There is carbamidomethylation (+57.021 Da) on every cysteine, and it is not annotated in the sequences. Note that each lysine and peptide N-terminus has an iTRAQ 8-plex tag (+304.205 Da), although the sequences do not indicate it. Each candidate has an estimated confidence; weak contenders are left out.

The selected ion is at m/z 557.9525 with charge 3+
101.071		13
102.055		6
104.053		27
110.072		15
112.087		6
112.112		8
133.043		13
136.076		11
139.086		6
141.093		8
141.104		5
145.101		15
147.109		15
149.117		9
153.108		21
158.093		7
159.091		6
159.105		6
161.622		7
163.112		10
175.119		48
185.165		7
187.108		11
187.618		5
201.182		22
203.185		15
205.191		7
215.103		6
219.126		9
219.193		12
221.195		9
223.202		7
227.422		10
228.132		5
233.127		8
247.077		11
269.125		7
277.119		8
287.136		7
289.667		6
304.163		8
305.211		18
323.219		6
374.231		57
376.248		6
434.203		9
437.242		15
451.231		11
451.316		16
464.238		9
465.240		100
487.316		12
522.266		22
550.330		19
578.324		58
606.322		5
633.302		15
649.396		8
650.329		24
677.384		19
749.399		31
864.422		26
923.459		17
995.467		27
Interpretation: CLVMDVQAFER, 99%
Mods: only the fixed ones; Calculated mass: 1670.8427 Da; Intensity explained: 61%; Bond coverage: 10 of 10; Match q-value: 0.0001; Measured neutral mass: 1670.836 Da; Order taken from the database: none
Fragment annotation:
ion	m/z
y1	175.12
y2	304.16
y3	451.23
y4	522.27
y5	650.33
y6	749.40
y7	864.42
y8	995.47
b1	465.24
b2	578.32
b3	677.38
b5	923.46
y1-NH3	158.09
y2-NH3	287.14
y3-NH3	434.20
y5-NH3	633.30
a1	437.24
a2	550.33
a3	649.40
DV-CO internal	187.11
DV internal	215.10
MD internal	247.08
FE internal	277.12
imm Q	101.07
imm E	102.06
imm M	104.05
imm R-NH3	112.09
imm C(cam)	133.04
cleaved tag	305.21

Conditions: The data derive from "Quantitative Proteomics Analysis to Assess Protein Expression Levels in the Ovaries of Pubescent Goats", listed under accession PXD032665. Sample source (organism): Capra hircus. Conditions of this sample: strain: Anhui white goat; material: ovary; itraq mix: prepubertal and pubertal ovaries. The enzyme used for digestion was trypsin. The experiment used Q Exactive HF as its mass spectrometer.